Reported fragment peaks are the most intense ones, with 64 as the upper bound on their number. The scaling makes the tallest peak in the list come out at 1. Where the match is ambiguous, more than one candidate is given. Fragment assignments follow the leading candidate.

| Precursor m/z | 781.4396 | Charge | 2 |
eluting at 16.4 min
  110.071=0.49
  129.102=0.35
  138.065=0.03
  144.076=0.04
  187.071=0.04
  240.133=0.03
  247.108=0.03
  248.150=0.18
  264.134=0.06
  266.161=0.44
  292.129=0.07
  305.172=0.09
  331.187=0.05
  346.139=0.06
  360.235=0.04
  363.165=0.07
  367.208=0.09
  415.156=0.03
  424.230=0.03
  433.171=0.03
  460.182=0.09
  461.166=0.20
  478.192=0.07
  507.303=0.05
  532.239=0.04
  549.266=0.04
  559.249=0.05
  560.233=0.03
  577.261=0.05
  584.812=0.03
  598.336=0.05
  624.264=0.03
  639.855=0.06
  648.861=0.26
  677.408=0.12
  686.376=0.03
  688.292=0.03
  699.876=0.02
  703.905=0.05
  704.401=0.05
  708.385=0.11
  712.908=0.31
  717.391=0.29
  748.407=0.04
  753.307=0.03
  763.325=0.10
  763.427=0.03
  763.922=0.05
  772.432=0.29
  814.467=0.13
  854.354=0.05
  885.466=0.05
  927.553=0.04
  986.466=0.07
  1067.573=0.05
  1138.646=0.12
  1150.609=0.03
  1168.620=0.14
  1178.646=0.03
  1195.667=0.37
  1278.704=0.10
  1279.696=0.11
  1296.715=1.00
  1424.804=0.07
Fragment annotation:
110.071  immonium H
129.102  y1-H2O
248.150  b2-H2O
266.161  b2
360.235  y3
367.208  b3
424.230  b4
507.303  y4
598.336  y11++
639.855  y12-H2O++
648.861  y12++
677.408  y6
699.876  b13-NH3++
703.905  y13-H2O++
704.401  y13-NH3++
708.385  b13++
712.908  y13++
748.407  b7
772.432  parent-H2O++
814.467  y7
885.466  b8
927.553  y8
1138.646  y10
1178.646  y11-NH3
1195.667  y11
1278.704  y12-H2O
1279.696  y12-NH3
1296.715  y12
1424.804  y13
Peptide: HKTGPNLHGLFGRK
Match confidence: 0.99
PTMs: none
Formula: C70H112N24O17
Theoretical neutral mass: 1560.8637 Da
Precursor mass error: +0.6 ppm
Bonds covered: 10 of 13
Observed mass: 1560.865 Da

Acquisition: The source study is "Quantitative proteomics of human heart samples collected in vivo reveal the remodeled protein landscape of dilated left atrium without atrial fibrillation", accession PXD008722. The origin of the sample is Homo sapiens. Recorded for this sample: material: right atrium biopsy; clinical group: mitral valve regurgitation; fraction: 5. Protease for the digest: trypsin. Spectra were recorded on Q Exactive using HCD fragmentation.